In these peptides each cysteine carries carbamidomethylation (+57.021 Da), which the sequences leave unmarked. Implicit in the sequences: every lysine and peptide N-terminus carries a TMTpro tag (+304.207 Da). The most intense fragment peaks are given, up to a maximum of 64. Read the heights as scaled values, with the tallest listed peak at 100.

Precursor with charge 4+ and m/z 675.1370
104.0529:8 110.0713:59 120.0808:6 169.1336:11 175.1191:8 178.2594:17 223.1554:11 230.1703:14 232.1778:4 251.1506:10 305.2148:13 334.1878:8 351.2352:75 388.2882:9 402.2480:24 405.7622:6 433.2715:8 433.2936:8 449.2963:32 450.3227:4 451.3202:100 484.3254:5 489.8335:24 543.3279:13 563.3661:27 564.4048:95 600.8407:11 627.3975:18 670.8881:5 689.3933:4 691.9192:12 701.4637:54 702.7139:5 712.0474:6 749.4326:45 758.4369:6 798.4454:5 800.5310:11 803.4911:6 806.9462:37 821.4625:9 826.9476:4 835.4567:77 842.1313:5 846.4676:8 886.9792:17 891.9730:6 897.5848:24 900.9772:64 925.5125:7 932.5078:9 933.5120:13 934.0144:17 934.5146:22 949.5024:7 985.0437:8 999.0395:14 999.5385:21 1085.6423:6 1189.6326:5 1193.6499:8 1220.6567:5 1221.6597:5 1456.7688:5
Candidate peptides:
  QKLFQEDN[Deamidated]GMPVHLK (0.99)
Mass error: +1.8 ppm
Explained intensity: 77%
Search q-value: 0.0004
From protein: Cytochrome c oxidase subunit 7A2, mitochondrial (Cox7a2, P48771)
Protein positions: 32-46
Taxon: Mus musculus
Observed mass: 2696.519 Da
Marked peaks: y1 451.3202 | y2 564.4048 | y3 701.4637 | y3^2 351.2352 | y4 800.5310 | y5 897.5848 | y5^2 449.2963 | y7 1085.6423 | y7^2 543.3279 | y8^2 600.8407 | b1 433.2715 | b2^2 433.2936 | b3^2 489.8335 | b4^2 563.3661 | b5^2 627.3975 | b6^2 691.9192 | b7^2 749.4326 | b8^2 806.9462 | b9^2 835.4567 | b10^2 900.9772 | b11^2 949.5024 | b12^2 999.0395 | b13^3 712.0474 | b9-NH3^2 826.9476 | b10-H2O^2 891.9730 | int HL-CO 223.1554 | int HL 251.1506 | int PVH 334.1878 | M immonium 104.0529 | H immonium 110.0713 | F immonium 120.0808 | tag ion 305.2148 | b12^2 iso1 999.5385

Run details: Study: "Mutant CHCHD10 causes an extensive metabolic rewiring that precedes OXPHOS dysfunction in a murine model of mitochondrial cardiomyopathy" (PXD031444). Species: Mus musculus. Sample details: material: heart. Digestion protease: trypsin. The peptide ions were fragmented by HCD; the mass spectrometer was Orbitrap Fusion Lumos.